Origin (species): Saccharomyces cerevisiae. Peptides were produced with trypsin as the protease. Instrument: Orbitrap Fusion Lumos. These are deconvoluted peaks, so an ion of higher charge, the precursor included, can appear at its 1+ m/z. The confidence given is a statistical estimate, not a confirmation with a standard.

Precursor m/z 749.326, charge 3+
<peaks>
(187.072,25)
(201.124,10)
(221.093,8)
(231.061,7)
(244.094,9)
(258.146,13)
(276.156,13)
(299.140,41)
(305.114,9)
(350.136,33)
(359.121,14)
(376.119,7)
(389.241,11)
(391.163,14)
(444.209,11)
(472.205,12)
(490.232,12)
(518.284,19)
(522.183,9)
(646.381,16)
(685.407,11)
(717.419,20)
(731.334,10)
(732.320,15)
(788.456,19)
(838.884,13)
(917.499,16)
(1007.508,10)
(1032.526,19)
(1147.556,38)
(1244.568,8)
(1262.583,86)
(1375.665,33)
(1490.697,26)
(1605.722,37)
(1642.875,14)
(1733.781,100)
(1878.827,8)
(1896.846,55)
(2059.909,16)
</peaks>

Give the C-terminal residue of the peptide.
Lysine, K.

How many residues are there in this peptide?
Residue count: 20.

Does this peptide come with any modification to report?
No, none.

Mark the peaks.
| m/z | ion |
|---|---|
| 276.16 | y2 |
| 389.24 | y3 |
| 518.28 | y4 |
| 646.38 | y5 |
| 717.42 | y6 |
| 788.46 | y7 |
| 917.50 | y8 |
| 1032.53 | y9 |
| 1147.56 | y10 |
| 1262.58 | y11 |
| 1375.67 | y12 |
| 1490.70 | y13 |
| 1605.72 | y14 |
| 838.88 | y15^2 |
| 1733.78 | y16 |
| 1896.85 | y17 |
| 2059.91 | y18 |
| 187.07 | b2 |
| 350.14 | b3 |
| 258.15 | y2-18 |
| 1244.57 | y11-18 |
| 1878.83 | y17-18 |
| 221.09 | internal YG |
| 231.06 | internal DD |
| 244.09 | internal GAD |
| 359.12 | internal GADD |

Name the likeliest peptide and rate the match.
GEYYGADDLDDDEAAKEIEK 0.99

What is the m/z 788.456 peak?
Peak at m/z 788.456, assigned y7: the last 7 residues (AAKEIEK), charge 1+.

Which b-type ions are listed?
b2 and b3.

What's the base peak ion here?
The signal at m/z 1733.781 corresponds to y16, namely the last 16 residues (GADDLDDDEAAKEIEK), charge 1+.